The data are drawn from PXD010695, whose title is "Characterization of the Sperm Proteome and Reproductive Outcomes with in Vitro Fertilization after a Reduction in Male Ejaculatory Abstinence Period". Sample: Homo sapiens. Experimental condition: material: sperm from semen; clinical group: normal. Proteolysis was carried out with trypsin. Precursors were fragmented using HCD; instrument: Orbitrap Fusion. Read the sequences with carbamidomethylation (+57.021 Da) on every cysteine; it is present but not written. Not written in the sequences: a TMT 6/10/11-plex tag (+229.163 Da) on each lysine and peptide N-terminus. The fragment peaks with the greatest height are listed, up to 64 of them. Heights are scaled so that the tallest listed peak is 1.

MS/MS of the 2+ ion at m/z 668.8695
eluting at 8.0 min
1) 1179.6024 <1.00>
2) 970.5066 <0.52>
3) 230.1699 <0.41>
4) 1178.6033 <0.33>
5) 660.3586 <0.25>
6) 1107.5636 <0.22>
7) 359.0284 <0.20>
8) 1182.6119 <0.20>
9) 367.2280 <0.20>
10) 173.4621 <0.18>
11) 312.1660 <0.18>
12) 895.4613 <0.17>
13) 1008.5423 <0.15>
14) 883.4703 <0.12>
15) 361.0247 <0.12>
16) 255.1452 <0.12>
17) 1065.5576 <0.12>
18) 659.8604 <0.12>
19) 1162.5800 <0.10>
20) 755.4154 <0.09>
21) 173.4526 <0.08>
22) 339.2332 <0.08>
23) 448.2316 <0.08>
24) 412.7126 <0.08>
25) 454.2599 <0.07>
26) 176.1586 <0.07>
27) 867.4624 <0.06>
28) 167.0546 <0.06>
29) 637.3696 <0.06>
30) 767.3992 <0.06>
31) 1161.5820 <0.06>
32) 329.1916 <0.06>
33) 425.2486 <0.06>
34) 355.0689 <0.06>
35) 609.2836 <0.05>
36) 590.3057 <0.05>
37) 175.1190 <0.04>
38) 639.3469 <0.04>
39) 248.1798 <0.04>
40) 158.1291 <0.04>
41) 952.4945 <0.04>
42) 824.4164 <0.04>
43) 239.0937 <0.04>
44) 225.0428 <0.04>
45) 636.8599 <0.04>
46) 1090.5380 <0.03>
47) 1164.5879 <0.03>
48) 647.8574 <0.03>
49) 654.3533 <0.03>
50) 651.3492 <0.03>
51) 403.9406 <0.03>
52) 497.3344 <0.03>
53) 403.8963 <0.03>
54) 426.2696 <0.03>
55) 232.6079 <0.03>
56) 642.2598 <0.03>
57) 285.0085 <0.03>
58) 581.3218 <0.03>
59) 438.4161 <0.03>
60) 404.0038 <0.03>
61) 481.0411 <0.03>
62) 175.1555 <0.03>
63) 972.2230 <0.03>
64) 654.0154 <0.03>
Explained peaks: y1 at 175.1190; intact tag at 230.1699; y2-NH3 at 255.1452; y3-NH3 at 312.1660; y3 at 329.1916; a1 at 339.2332; b1 at 367.2280; b6^2 at 412.7126; y4-NH3 at 425.2486; a2 at 426.2696; b7^2 at 448.2316; b2 at 454.2599; b4 at 639.3469; parent-H2O^2 at 659.8604; parent-NH3^2 at 660.3586; y8 at 755.4154; b5 at 767.3992; b6 at 824.4164; a7 at 867.4624; y9 at 883.4703; b7 at 895.4613; y10-H2O at 952.4945; y10 at 970.5066; b8 at 1008.5423; b9 at 1065.5576
What it could be:
* HSQGQGALGPR [almost certain]
Elemental formula: C53[13C]4H94N19[15N]O17; Monoisotopic mass: 1335.7210 Da; Precursor mass error: +2.6 ppm; Organism: Homo sapiens; Order not fixed by the main ion series: none